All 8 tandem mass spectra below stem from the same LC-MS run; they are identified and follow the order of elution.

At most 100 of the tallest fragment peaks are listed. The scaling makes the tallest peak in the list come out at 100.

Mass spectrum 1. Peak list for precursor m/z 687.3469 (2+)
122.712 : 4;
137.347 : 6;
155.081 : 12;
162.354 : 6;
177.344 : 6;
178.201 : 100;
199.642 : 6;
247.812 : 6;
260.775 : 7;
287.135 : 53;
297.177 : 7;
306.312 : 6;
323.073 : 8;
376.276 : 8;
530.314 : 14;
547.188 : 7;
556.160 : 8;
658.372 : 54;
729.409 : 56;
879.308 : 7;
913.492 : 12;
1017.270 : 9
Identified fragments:
- y3 +PGN, 287.135
- b4, 530.314
- b5 +Q, 658.372
- b6 +A, 729.409
- b8 +PS, 913.492
- int PG, 155.081
Rank 1: (tmt)-AASAQAPSSSPGN - very likely
Cleavages seen: 5 of 12
Source protein: Ensconsin (Map7, O88735)
Protein's organism: Mus musculus
Precursor neutral mass: 1372.679 Da
Order not fixed by the main ion series: A1-A4, P7-S8, P11-N13

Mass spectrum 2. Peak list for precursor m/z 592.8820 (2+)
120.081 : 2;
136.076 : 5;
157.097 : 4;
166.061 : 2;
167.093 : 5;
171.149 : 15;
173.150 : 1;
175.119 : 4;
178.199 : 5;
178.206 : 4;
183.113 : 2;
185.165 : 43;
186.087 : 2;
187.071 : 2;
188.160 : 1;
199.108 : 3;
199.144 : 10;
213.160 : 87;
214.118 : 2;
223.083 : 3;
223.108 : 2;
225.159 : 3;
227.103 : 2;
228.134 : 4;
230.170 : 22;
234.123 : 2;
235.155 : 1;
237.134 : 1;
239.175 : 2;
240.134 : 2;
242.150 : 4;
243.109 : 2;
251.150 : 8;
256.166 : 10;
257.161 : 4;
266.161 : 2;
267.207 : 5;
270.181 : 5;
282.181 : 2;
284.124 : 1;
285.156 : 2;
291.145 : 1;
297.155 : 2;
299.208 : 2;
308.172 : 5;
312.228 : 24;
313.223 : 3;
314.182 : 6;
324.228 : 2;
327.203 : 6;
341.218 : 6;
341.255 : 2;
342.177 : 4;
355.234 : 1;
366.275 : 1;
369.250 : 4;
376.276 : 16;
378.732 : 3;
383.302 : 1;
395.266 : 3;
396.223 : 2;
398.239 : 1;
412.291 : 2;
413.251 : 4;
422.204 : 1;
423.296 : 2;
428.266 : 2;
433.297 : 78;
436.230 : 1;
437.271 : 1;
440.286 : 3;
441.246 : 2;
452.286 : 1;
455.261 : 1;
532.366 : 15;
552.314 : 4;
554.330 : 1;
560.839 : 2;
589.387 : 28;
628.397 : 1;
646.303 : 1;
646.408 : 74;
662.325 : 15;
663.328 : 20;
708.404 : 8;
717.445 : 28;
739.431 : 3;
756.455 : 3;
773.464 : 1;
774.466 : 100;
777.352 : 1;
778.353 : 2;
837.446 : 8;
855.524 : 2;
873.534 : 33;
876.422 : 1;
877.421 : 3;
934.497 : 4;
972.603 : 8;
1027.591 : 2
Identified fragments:
- y1 +K(tmt), 376.276
- y2 +G, 433.297
- y3 +V, 532.366
- y4 +G, 589.387
- y5 +G, 646.408
- y6 +A, 717.445
- y7 +G, 774.466
- y8 +V, 873.534
- y8++, 437.271
- y9 +V, 972.603
- b2 +LV, 213.160
- b3 +V, 312.228
- a2, 185.165
- int VG, 157.097
- int VV-CO, 171.149
- int GAG, 186.087
- int VV, 199.144
- int GGV, 214.118
- int VGA, 228.134
- int GAGG, 243.109
- int VVG, 256.166
- int VGAG, 285.156
- int VVGA, 327.203
- int VVVG, 355.234
- whole tag, 230.170
Rank 1: LVVVGAGGVGK(tmt) - near certain
Cleavages seen: 9 of 10
Precursor neutral mass: 1183.749 Da
Order not fixed by the main ion series: L1-V2

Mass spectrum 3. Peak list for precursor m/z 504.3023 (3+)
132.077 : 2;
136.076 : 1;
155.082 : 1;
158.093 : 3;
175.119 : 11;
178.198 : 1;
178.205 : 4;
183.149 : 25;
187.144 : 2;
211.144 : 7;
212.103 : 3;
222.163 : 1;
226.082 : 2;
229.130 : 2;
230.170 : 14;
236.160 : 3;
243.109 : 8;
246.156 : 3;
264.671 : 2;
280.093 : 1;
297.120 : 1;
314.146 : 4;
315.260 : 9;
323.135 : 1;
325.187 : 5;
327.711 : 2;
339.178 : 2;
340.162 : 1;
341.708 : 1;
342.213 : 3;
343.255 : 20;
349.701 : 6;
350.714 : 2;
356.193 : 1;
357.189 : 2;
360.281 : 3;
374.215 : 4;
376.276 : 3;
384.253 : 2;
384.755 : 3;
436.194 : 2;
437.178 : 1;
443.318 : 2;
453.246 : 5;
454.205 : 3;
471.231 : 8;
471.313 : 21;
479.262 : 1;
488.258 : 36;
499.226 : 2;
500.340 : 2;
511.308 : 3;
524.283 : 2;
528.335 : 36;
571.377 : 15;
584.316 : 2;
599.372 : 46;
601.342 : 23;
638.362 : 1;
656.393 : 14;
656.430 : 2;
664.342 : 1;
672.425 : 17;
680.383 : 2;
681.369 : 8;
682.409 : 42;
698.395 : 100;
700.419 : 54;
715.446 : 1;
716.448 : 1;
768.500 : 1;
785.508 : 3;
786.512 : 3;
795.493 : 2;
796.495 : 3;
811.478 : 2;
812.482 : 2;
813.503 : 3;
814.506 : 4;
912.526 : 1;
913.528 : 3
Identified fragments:
- y1 +R, 175.119
- y2 +A, 246.156
- y3 +Q, 374.215
- y4 +N, 488.258
- y5 +I, 601.342
- y6 +P, 698.395
- y6++, 349.701
- y7 +I, 811.478
- y8 +T, 912.526
- b1 +(tmt)-I, 343.255
- b2 +Q, 471.313
- b3 +G, 528.335
- b4 +A, 599.372
- b5 +T, 700.419
- b6 +I, 813.503
- y1-NH3, 158.093
- y2-NH3, 229.130
- y3-NH3, 357.189
- y4-NH3, 471.231
- y5-NH3, 584.316
- y6-NH3, 681.369
- b3-NH3, 511.308
- b5-H2O, 682.409
- b6-H2O, 795.493
- a1, 315.260
- a2, 443.318
- a3, 500.340
- a4, 571.377
- a5, 672.425
- a6, 785.508
- int IP-CO, 183.149
- int IP, 211.144
- int NQ, 243.109
- int NQA, 314.146
- int PIN, 325.187
- int INQ, 356.193
- int PINQ, 453.246
- int PINQA, 524.283
- whole tag, 230.170
Rank 1: (tmt)-IQGATIPINQAR - near certain
Cleavages seen: 11 of 11
Source protein: Cytosolic 10-formyltetrahydrofolate dehydrogenase (Aldh1l1, Q8R0Y6)
Protein's organism: Mus musculus
Precursor neutral mass: 1509.885 Da
Order not fixed by the main ion series: none

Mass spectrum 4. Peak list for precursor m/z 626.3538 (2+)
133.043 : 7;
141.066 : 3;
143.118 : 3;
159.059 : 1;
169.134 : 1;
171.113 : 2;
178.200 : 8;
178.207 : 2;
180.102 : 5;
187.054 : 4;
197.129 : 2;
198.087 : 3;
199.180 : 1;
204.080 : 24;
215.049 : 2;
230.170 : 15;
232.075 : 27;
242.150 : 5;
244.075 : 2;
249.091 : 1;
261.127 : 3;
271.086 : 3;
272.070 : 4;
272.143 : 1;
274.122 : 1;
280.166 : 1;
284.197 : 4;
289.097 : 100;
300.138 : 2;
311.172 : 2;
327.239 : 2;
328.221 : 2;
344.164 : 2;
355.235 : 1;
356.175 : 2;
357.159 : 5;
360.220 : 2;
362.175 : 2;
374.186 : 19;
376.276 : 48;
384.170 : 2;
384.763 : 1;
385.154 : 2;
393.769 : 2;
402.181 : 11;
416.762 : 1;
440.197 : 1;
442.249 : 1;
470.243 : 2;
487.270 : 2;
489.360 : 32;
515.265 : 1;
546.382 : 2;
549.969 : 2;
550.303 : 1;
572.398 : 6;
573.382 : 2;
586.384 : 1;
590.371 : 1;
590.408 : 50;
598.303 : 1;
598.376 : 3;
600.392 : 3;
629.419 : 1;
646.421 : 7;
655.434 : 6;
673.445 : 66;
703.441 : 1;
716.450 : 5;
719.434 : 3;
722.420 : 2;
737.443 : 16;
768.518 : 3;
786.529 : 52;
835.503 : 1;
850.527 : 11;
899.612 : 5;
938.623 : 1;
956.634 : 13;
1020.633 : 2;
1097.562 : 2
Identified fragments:
- y1 +K(tmt), 376.276
- y2 +L, 489.360
- y3 +T, 590.408
- y4 +M(ox), 737.443
- y5 +L, 850.527
- y7 +GL, 1020.633
- b2 +C(cam)A, 232.075
- b3 +G, 289.097
- b4 +L, 402.181
- b5 +L, 515.265
- y3-H2O, 572.398
- y3-NH3, 573.382
- y4-CH4SO, 673.445
- y4-H2O, 719.434
- y4-H2O++, 360.220
- y5-CH4SO, 786.529
- y5-H2O++, 416.762
- y6-CH4SO, 899.612
- y7-CH4SO, 956.634
- b3-H2O, 271.086
- b4-H2O, 384.170
- b6-CH4SO, 598.303
- a1, 133.043
- a2, 204.080
- a4, 374.186
- a5, 487.270
- int GL-CO, 143.118
- int GL, 171.113
- int AGL, 242.150
- int M(ox)T, 249.091
- int LM(ox), 261.127
- int GLL, 284.197
- int LM(ox)T-H2O, 344.164
- int AGLL, 355.235
- int LM(ox)T, 362.175
- whole tag, 230.170
Rank 1: C(cam)AGLLM(ox)TLK(tmt) - near certain
Cleavages seen: 7 of 8
Source protein: Argininosuccinate lyase (Asl, Q91YI0)
Protein's organism: Mus musculus
Precursor neutral mass: 1250.693 Da
Order not fixed by the main ion series: C1-A2

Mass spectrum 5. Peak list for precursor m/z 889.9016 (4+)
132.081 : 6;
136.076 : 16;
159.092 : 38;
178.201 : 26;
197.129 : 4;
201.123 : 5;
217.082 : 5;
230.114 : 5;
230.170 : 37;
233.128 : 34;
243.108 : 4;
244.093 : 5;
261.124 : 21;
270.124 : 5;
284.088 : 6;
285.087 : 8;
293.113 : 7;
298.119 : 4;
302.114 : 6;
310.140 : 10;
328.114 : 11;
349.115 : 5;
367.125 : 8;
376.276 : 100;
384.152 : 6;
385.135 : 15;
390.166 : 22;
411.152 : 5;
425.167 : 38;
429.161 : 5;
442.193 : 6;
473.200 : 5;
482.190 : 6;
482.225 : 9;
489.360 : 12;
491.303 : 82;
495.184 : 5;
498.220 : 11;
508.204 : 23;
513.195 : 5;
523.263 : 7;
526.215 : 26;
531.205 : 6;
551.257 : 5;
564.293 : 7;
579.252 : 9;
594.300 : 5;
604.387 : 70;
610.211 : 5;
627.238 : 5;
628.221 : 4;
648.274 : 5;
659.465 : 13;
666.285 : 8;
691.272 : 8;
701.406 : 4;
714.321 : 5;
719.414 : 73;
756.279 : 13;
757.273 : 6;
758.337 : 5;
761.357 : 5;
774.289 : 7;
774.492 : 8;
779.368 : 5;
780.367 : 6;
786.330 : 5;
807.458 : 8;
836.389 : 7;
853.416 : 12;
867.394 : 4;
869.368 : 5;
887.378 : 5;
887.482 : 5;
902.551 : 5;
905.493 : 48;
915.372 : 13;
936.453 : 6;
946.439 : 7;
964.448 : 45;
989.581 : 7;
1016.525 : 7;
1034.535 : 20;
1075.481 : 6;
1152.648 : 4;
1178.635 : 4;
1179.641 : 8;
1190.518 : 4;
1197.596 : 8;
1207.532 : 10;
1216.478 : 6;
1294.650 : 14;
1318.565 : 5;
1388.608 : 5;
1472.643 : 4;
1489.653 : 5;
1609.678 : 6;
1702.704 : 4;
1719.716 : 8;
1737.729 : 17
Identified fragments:
- y1 +K(tmt), 376.276
- y2 +D, 491.303
- y3 +L, 604.387
- y4 +D, 719.414
- y5 +W, 905.493
- y6 +E, 1034.535
- y7 +Y, 1197.596
- y8 +P, 1294.650
- b5, 531.205
- b7 +NE, 774.289
- b16, 1609.678
- b17 +Q, 1737.729
- b17++, 869.368
- y4-H2O, 701.406
- y5-H2O, 887.482
- y6-H2O, 1016.525
- b3-H2O, 284.088
- b4-H2O, 385.135
- b5-H2O, 513.195
- b6-H2O, 627.238
- b6-NH3, 628.221
- b7-H2O, 756.279
- b17-H2O, 1719.716
- int SL, 201.123
- int DT, 217.082
- int TQ, 230.114
- int PY-CO, 233.128
- int QN, 243.108
- int NE, 244.093
- int PY, 261.124
- int YE, 293.113
- int WD, 302.114
- int PPD, 310.140
- int PDD, 328.114
- int PYE, 390.166
- int PPDD, 425.167
- int PDDT, 429.161
- int PSGEA, 442.193
- int TQNE, 473.200
- int PPDDT, 526.215
- int PSGEAH, 579.252
- int PYEWD, 691.272
- immonium Y, 136.076
- immonium W, 159.092
- whole tag, 230.170
Rank 1: EGDTQNEPSGEAHSLGQPPDDTPYEWDLDK(tmt) - very likely
Cleavages seen: 12 of 29
Source protein: 17S U2 SnRNP complex component HTATSF1 (Htatsf1, Q8BGC0)
Protein's organism: Mus musculus
Precursor neutral mass: 3555.577 Da
Order not fixed by the main ion series: E1-Q5, N6-E7, P8-G16, P18-T22

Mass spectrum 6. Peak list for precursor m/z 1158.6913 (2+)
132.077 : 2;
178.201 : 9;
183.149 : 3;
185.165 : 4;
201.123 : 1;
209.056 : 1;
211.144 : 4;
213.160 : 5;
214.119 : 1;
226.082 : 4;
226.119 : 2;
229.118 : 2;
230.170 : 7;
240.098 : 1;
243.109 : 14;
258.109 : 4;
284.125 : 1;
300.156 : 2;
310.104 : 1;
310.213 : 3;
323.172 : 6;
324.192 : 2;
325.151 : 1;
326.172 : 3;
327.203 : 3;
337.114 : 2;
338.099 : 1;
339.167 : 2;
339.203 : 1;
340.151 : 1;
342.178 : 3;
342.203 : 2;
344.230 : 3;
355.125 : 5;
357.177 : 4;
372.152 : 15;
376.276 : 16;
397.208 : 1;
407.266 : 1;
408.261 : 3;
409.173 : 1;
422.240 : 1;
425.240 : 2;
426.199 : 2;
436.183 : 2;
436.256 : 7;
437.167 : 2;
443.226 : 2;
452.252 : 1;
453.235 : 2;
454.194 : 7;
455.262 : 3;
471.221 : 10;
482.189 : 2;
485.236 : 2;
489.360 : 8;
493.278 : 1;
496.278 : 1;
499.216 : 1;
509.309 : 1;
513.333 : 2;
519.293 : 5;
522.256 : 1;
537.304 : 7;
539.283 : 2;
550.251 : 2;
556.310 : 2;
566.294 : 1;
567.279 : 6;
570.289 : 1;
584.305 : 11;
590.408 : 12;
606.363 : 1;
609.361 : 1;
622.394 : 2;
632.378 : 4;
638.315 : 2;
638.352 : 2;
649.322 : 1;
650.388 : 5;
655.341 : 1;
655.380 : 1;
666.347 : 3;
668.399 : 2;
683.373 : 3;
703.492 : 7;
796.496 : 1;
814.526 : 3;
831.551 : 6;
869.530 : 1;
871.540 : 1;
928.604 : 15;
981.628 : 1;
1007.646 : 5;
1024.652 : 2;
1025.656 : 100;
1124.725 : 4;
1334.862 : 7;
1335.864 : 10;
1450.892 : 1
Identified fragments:
- y1 +K(tmt), 376.276
- y2 +I, 489.360
- y3 +T, 590.408
- y4 +L, 703.492
- y5 +Q, 831.551
- y6 +P, 928.604
- y7 +P, 1025.656
- y8 +V, 1124.725
- y10 +PL, 1334.862
- b2 +LV, 213.160
- b3 +N, 327.203
- b4 +Q, 455.262
- b5 +E, 584.305
- b6 +V, 683.373
- y5-NH3, 814.526
- y7-H2O, 1007.646
- b5-H2O, 566.294
- b5-NH3, 567.279
- b6-NH3, 666.347
- a2, 185.165
- a5, 556.310
- a6, 655.380
- int PL-CO, 183.149
- int EV-CO, 201.123
- int PL, 211.144
- int VN, 214.119
- int PQ, 226.119
- int EV, 229.118
- int QE-H2O, 240.098
- int NQ, 243.109
- int QE, 258.109
- int ADP, 284.125
- int LAD, 300.156
- int PLV, 310.213
- int PPQ, 323.172
- int EVL-H2O, 324.192
- int DPL, 326.172
- int QEV-H2O, 339.167
- int PQL, 339.203
- int VNQ, 342.178
- int EVL, 342.203
- int QEV, 357.177
- int NQE, 372.152
- int LADP, 397.208
- int PLVP, 407.266
- int VPPQ, 422.240
- int DPLV, 425.240
- int PPQL, 436.256
- int VNQE, 471.221
- int PPQLT, 537.304
- int PLVPPQ, 632.378
- int PPQLTI, 650.388
- whole tag, 230.170
- y10 isotope, 1335.864
Rank 1: LVNQEVLADPLVPPQLTIK(tmt) - near certain
Cleavages seen: 14 of 18
Source protein: NADH-ubiquinone oxidoreductase 75 kDa subunit, mitochondrial (Ndufs1, Q91VD9)
Protein's organism: Mus musculus
Precursor neutral mass: 2315.368 Da
Order not fixed by the main ion series: L1-V2, L7-D9, P10-L11

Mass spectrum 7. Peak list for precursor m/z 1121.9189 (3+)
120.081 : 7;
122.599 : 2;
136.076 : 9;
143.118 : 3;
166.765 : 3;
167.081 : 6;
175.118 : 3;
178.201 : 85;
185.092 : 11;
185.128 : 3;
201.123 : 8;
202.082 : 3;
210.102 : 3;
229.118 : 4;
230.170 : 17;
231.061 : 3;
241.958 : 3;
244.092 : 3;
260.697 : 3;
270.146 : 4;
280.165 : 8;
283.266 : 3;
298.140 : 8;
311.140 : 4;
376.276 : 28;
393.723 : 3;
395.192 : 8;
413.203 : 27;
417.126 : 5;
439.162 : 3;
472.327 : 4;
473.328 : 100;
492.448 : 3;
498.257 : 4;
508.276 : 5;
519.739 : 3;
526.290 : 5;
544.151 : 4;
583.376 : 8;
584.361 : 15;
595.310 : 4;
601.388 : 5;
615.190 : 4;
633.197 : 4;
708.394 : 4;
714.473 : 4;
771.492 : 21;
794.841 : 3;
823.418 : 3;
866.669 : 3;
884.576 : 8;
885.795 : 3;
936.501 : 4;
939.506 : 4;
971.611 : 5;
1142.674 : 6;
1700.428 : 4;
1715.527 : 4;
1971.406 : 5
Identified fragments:
- y1 +K(tmt), 376.276
- y2 +P, 473.328
- y3 +Q, 601.388
- y4 +L, 714.473
- y5 +G, 771.492
- y6 +L, 884.576
- y7 +S, 971.611
- y9 +GN, 1142.674
- b2 +DL, 229.118
- b4 +PS, 413.203
- b5 +I, 526.290
- y3-H2O, 583.376
- y3-NH3, 584.361
- b4-H2O, 395.192
- b5-H2O, 508.276
- b8-H2O, 823.418
- b9-H2O, 936.501
- a2, 201.123
- int PS-H2O, 167.081
- int PS, 185.092
- int AI, 185.128
- int NS, 202.082
- int DD, 231.061
- int YF, 311.140
- int DDDA, 417.126
- immonium F, 120.081
- immonium Y, 136.076
- whole tag, 230.170
Rank 1: DLPSIDLSLVSEDDDAIYFLGNSLGLQPK(tmt) - very likely
Cleavages seen: 11 of 28
Source protein: Kynureninase (Kynu, Q9CXF0)
Protein's organism: Mus musculus
Precursor neutral mass: 3362.735 Da
Order not fixed by the main ion series: D1-L2, P3-S4, D6-L20, G21-N22

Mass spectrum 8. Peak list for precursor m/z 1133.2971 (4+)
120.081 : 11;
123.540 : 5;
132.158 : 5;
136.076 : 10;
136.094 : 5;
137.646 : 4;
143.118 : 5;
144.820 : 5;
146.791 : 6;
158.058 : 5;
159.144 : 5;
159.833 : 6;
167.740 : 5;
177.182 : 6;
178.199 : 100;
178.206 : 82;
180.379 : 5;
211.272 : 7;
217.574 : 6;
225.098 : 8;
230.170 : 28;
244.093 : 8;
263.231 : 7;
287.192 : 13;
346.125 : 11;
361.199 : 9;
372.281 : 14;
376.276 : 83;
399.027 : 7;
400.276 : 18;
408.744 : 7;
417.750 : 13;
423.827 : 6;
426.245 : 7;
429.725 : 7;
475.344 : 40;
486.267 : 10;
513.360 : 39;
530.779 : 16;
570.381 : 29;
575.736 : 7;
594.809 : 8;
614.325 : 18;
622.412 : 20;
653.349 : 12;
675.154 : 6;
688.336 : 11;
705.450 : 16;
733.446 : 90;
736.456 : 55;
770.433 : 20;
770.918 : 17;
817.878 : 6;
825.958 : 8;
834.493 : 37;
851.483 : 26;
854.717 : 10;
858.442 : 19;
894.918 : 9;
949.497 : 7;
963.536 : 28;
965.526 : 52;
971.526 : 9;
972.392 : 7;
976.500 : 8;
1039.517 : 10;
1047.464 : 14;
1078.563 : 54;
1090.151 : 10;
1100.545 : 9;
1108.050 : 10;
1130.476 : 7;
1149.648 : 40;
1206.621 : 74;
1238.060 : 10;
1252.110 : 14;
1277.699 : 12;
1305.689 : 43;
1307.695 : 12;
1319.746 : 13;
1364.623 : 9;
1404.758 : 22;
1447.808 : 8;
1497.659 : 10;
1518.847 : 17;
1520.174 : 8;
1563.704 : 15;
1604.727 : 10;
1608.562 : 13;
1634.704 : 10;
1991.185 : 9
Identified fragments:
- y1 +K(tmt), 376.276
- y2 +V, 475.344
- y3 +F, 622.412
- y4 +N, 736.456
- y5 +D, 851.483
- y5++, 426.245
- y6 +N, 965.526
- y8 +AL, 1149.648
- y10 +GI, 1319.746
- y12 +GA, 1447.808
- y13 +A, 1518.847
- y18++, 1039.517
- y19++ +H, 1108.050
- y22++ +SNS, 1252.110
- y27++, 1563.704
- b1 +(tmt)-G, 287.192
- b2 +I, 400.276
- b3 +L, 513.360
- b4 +G, 570.381
- b5 +Y, 733.446
- b6 +T, 834.493
- b7 +E, 963.536
- b8 +D, 1078.563
- b9 +Q, 1206.621
- b10 +V, 1305.689
- b11 +V, 1404.758
- b23++, 1364.623
- y28-NH3++, 1604.727
- b25-H2O++, 1497.659
- a2, 372.281
- a5, 705.450
- a10, 1277.699
- int SH, 225.098
- int DQ, 244.093
- int TED, 346.125
- immonium F, 120.081
- immonium Y, 136.076
- whole tag, 230.170
Rank 1: (tmt)-GILGYTEDQVVSC(cam)DFNSNSHSSTFDAGAGIALNDNFVK(tmt) and a sodium ion in place of a proton (+21.982 Da), position not fixed by the fragments - very likely
Precursor neutral mass: 4529.159 Da

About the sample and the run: organism=Mus musculus. The sample: run type: fraction series; material: liver; genotype: Hlcs floxed; time: 24 h fasted; tmt mix: eGFP-injected control and iCre-injected Hlcs liver knockout; fraction: 4. The digestion used trypsin. Instrument = Orbitrap Fusion Lumos; fragmentation = HCD.